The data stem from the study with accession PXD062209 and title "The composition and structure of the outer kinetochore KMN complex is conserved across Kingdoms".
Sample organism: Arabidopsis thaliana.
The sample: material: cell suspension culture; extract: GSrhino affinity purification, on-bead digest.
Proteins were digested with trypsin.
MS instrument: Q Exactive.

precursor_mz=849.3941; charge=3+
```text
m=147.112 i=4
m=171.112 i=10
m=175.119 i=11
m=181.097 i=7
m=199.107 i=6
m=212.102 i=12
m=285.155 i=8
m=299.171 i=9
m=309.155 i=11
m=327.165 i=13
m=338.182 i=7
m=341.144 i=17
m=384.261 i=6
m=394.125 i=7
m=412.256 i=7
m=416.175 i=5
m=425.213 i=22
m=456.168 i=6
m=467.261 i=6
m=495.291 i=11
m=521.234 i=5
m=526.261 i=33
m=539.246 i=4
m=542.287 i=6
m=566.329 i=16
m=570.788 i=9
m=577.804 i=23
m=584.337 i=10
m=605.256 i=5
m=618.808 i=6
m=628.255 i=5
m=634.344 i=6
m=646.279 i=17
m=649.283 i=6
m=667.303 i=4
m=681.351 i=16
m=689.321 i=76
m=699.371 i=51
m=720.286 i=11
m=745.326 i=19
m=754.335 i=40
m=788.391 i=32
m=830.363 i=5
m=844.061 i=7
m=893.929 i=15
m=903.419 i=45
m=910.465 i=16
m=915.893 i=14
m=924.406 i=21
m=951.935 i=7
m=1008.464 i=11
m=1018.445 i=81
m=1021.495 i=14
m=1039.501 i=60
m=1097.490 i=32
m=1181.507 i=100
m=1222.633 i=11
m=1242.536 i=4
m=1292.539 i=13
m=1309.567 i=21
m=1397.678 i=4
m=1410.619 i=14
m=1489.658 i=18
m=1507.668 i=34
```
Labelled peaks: 171.112 -> b(2) | 175.119 -> y(1) | 181.097 -> internal-PT-H2O | 199.107 -> internal-PT | 212.102 -> internal-PN | 299.171 -> internal-GLGA | 309.155 -> internal-PTQ-H2O | 327.165 -> internal-PTQ | 338.182 -> y(2) | 341.144 -> internal-PNE | 384.261 -> a(5) | 394.125 -> internal-YDD | 412.256 -> b(5) | 425.213 -> y(3) | 456.168 -> internal-DPNE | 495.291 -> b(6)-H2O | 526.261 -> y(4) | 539.246 -> internal-PNEPT | 566.329 -> b(7)-H2O | 584.337 -> b(7) | 605.256 -> internal-PTQYD | 646.279 -> y(10)-H2O++ | 667.303 -> internal-PNEPTQ | 681.351 -> b(8)-H2O | 689.321 -> y(5) | 699.371 -> b(8) | 720.286 -> internal-PTQYDD | 745.326 -> y(12)-H2O++ | 754.335 -> y(12)++ | 788.391 -> y(6) | 903.419 -> y(7) | 910.465 -> b(10) | 915.893 -> y(15)-NH3++ | 924.406 -> y(15)++ | 1018.445 -> y(8) | 1021.495 -> b(11)-H2O | 1039.501 -> b(11) | 1181.507 -> y(9) | 1292.539 -> y(10)-NH3 | 1309.567 -> y(10) | 1410.619 -> y(11) | 1489.658 -> y(12)-H2O | 1507.668 -> y(12)
Sequences that fit:
1. LGLGATADPNEPTQYDDVYTSYR: near certain
Modified residues: none
Elemental formula: C111H164N28O41
Monoisotopic mass: 2545.1609 Da
Error: -0.2 ppm
Share of listed intensity explained: 84%
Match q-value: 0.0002
Protein: SUPPRESSOR-OF-WHITE-APRICOT/SURP RNA-binding domain containing protein 1 (SWAP1, O49570)
Species: Arabidopsis thaliana
Neutral mass: 2545.160 Da
Order not shown by the fragments: L1-G2, L3-A5, T6-A7, P9-N10